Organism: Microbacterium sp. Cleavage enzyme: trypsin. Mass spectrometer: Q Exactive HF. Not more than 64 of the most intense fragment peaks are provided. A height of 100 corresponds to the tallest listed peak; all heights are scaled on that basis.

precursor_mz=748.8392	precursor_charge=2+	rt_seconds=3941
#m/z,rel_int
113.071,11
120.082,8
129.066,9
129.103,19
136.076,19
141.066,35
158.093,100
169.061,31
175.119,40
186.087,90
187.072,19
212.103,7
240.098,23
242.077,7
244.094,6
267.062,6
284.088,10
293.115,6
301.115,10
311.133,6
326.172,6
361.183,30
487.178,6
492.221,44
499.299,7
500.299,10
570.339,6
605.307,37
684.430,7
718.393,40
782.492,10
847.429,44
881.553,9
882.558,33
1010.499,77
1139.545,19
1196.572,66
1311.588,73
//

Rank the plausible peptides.
1) NADGEYELIMGER, 99%

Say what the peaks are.
- y1, 175.119
- y3, 361.183
- y4, 492.221
- y5, 605.307
- y6, 718.393
- y7, 847.429
- y8, 1010.499
- y9, 1139.545
- y10, 1196.572
- y11, 1311.588
- b2, 186.087
- b3, 301.115
- b5, 487.178
- b2-NH3, 169.061
- b3-NH3, 284.088
- a2, 158.093
- AD internal, 187.072
- ADG internal, 244.094
- EY internal, 293.115
- immonium Y, 136.076
Apparently also in the isolation window: EQADGIVVLAPQVR, 2+, precursor 747.92. Ions: y4 499.299, y5 570.339, y7 782.492, y8 881.553